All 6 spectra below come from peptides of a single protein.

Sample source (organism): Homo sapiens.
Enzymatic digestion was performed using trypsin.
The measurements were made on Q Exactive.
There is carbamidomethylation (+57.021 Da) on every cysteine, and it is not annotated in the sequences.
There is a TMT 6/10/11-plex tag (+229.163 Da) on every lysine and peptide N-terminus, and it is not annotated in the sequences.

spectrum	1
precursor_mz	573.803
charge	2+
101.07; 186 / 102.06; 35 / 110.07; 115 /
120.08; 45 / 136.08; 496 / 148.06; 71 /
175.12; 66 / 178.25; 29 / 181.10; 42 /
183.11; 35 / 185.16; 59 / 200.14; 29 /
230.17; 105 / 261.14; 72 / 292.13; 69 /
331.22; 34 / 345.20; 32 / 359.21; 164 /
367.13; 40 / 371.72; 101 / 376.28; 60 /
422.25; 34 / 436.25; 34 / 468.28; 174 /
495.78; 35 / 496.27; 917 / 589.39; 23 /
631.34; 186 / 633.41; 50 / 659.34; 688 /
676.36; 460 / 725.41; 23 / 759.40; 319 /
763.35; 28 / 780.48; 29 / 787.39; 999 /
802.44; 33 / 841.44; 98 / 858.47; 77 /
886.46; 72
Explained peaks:
- y1 +E, 148.06
- y2 +L, 261.14
- b1 +E, 359.21
- b2 +H, 496.27
- b3 +Y, 659.34
- b4 +Q, 787.39
- b5 +V, 886.46
- a1, 331.22
- a2, 468.28
- a3, 631.34
- a4, 759.40
- a5, 858.47
- internal YQ, 292.13
- imm(Q), 101.07
- imm(E), 102.06
- imm(H), 110.07
- imm(Y), 136.08
- whole tag, 230.17
Match: EHYQVLE [probable]

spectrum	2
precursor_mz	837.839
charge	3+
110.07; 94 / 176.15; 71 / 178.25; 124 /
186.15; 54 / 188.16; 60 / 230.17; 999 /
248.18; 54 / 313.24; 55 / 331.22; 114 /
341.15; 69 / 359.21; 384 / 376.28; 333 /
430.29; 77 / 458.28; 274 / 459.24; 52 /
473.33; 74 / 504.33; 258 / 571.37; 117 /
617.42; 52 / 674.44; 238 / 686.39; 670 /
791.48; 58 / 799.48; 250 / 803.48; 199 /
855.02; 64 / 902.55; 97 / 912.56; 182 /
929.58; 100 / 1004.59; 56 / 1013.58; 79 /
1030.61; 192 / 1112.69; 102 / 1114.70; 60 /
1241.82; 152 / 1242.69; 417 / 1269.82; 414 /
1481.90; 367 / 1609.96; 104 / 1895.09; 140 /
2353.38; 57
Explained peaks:
- y1 +K, 376.28
- y2 +Q, 504.33
- y3 +I, 617.42
- y4 +G, 674.44
- y5 +E, 803.48
- y6 +V, 902.55
- y7 +Q, 1030.61
- y9 +PD, 1242.69
- b1 +E, 359.21
- b2 +V, 458.28
- b3 +I, 571.37
- b4 +D, 686.39
- b5 +L, 799.48
- b6 +L, 912.56
- b7 +K, 1269.82
- b9 +PD, 1481.90
- b10 +Q, 1609.96
- b11 2+ +V, 855.02
- b13 +EG, 1895.09
- b14 2+ +I, 1004.59
- y7-NH3, 1013.58
- a1, 331.22
- a2, 430.29
- a7, 1241.82
- internal PDQ, 341.15
- whole tag, 230.17
Match: EVIDLLKPDQVEGIQK [secure]

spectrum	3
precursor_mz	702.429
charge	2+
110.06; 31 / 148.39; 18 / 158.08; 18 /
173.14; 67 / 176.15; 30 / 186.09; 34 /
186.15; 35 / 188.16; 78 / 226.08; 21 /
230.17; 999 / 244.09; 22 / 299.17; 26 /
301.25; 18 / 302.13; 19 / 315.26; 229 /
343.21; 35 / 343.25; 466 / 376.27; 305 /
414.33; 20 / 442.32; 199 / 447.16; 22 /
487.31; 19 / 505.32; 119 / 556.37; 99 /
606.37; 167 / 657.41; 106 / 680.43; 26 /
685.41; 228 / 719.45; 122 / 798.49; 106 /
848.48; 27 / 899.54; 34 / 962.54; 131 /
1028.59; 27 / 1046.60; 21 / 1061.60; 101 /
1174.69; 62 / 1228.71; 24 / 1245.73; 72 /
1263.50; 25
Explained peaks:
- y1 +K, 376.27
- y2 +E, 505.32
- y3 +T, 606.37
- y4 +L, 719.45
- y6 +NE, 962.54
- y7 +V, 1061.60
- b1 +L, 343.25
- b2 +V, 442.32
- b3 +N, 556.37
- b4 +E, 685.41
- b5 +L, 798.49
- b6 +T, 899.54
- b7 +E, 1028.59
- a1, 315.26
- a2, 414.33
- a4, 657.41
- internal NE-H2O, 226.08
- internal NE, 244.09
- whole tag, 230.17
Match: LVNELTEK [secure]

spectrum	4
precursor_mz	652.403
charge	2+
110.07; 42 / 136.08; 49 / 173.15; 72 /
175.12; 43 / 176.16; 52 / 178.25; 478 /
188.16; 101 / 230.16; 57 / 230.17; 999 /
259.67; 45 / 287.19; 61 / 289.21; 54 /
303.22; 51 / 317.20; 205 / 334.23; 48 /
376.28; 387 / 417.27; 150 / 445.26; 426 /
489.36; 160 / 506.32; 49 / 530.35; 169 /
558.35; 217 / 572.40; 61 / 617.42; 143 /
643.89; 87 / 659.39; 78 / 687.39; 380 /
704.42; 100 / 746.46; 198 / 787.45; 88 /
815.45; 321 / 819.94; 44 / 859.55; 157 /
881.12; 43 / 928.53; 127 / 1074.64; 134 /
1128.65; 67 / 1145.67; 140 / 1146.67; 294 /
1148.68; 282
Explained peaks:
- y1 +K, 376.28
- y2 +L, 489.36
- y3 +Q, 617.42
- y4 +E, 746.46
- y5 +I, 859.55
- b1 +S, 317.20
- b2 +Q, 445.26
- b3 +I, 558.35
- b4 +E, 687.39
- b5 +Q, 815.45
- b6 +L, 928.53
- a1, 289.21
- a2, 417.27
- a3, 530.35
- a4, 659.39
- a5, 787.45
- p-NH3 2+, 643.89
- whole tag, 230.17
Match: SQIEQLK [secure]

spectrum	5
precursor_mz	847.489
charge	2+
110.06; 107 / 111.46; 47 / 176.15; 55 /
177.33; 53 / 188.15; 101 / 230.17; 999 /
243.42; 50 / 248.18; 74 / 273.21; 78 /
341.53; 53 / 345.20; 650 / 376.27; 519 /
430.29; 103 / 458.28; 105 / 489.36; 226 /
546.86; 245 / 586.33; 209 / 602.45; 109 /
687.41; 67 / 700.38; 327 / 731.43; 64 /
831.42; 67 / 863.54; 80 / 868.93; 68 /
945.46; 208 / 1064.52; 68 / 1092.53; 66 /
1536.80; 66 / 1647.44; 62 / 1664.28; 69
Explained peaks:
- y1 +K, 376.27
- y2 +L, 489.36
- y3 +L, 602.45
- y5 +NF, 863.54
- b1 +D, 345.20
- b2 +I, 458.28
- b3 +Q, 586.33
- b4 +N, 700.38
- b5 +M, 831.42
- b6 +N, 945.46
- b7 +F, 1092.53
- a2, 430.29
- whole tag, 230.17
Match: DIQNMNFLLK [secure]

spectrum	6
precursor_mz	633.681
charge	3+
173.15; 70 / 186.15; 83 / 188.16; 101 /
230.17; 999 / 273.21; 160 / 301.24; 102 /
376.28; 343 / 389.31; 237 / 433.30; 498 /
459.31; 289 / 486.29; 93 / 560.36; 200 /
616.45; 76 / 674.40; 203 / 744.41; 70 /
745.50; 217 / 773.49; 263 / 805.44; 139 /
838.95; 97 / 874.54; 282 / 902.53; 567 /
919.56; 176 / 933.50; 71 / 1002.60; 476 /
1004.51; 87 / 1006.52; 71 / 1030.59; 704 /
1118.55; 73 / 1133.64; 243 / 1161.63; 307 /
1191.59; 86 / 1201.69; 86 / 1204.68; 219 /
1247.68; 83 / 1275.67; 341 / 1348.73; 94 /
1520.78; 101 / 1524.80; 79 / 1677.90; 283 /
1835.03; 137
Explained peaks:
- y1 +K, 376.28
- b3 +GKE, 773.49
- b4 +E, 902.53
- b5 +Q, 1030.59
- b6 +M, 1161.63
- b7 +N, 1275.67
- y2-CH4SO, 459.31
- y3-CH4SO, 560.36
- y4-CH4SO, 674.40
- y5-CH4SO, 805.44
- y6-CH4SO, 933.50
- y8-CH4SO, 1191.59
- a2, 616.45
- a3, 745.50
- a4, 874.54
- a5, 1002.60
- a6, 1133.64
- a7, 1247.68
- internal KEEQ, 744.41
- whole tag, 230.17
Match: GKEEQMNTM(+15.99)K [secure]

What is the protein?
Kinectin (KTN1, Q86UP2).

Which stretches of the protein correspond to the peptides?
EVIDLLKPDQVEGIQK (250-265), LVNELTEK (458-465), DIQNMNFLLK (639-648), GKEEQMNTMK (871-880), SQIEQLK (975-981), EHYQVLE (1351-1357).

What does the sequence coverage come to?
covered=58; length=1357 residues; coverage=4%